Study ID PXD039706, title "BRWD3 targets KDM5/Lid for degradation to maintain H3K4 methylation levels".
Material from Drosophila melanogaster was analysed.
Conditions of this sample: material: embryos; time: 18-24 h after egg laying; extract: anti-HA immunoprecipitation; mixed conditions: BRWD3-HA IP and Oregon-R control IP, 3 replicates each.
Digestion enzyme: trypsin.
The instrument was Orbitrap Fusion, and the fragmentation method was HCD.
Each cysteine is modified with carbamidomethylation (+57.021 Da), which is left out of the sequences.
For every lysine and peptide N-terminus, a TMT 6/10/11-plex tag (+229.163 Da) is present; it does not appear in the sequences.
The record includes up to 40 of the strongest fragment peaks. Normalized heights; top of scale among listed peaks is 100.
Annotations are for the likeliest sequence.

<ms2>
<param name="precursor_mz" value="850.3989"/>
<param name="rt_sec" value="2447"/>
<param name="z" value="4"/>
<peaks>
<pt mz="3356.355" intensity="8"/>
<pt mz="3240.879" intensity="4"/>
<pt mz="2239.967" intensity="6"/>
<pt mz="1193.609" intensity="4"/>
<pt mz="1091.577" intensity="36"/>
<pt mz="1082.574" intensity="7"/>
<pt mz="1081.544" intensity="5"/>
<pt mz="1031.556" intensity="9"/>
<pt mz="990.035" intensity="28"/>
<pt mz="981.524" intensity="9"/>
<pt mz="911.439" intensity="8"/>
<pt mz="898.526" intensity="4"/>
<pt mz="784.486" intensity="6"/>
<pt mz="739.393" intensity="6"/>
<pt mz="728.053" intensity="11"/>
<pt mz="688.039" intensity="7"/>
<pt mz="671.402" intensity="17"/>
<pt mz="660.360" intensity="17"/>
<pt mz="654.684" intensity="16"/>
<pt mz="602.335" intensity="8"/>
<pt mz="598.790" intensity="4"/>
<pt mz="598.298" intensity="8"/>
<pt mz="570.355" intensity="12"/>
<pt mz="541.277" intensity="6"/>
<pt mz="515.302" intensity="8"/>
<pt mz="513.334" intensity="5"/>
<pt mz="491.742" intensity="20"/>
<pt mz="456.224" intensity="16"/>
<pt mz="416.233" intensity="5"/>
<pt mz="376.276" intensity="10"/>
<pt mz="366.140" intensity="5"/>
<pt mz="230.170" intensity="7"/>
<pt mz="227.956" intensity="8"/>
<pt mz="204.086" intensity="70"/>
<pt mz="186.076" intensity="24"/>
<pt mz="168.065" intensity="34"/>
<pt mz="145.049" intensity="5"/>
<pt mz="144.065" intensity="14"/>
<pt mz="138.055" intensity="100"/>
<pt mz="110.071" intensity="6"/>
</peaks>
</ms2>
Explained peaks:
m/z 376.276: y1 +K
m/z 513.334: y2 +H
m/z 570.355: y3 +G
m/z 671.402: y4 +T
m/z 784.486: y5 +I
m/z 898.526: y6 +N
m/z 416.233: b2 +DA
m/z 515.302: b3 +V
m/z 602.335: b4 +S
m/z 739.393: b5 +H
m/z 911.439: b7 +GD
m/z 456.224: b7 2+
m/z 491.742: b8 2+ +A
m/z 1081.544: b9 +V
m/z 541.277: b9 2+
m/z 598.298: b10 2+ +N
m/z 138.055: HexNAc fragment oxonium
m/z 144.065: HexNAc fragment oxonium
m/z 168.065: HexNAc-2H2O oxonium
m/z 186.076: HexNAc-H2O oxonium
m/z 204.086: HexNAc oxonium
m/z 366.140: HexHexNAc oxonium
m/z 660.360: Y0 3+
m/z 728.053: Y1 3+
m/z 990.035: Y0 2+
m/z 1091.577: Y1 2+
m/z 110.071: Imm-H
m/z 230.170: whole tag
Proposed peptide: DAVSHGDAVN(+1419.50)ITGHK
Estimated confidence: 0.90
Alternatives: n/a
Mods: an N-glycan of composition HexNAc3Hex5 on N10
Monoisotopic mass: 3397.5660 Da
Precursor error: +0.1 ppm
Matched intensity: 86%
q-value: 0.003
Organism: Drosophila melanogaster
Precursor neutral mass: 3397.566 Da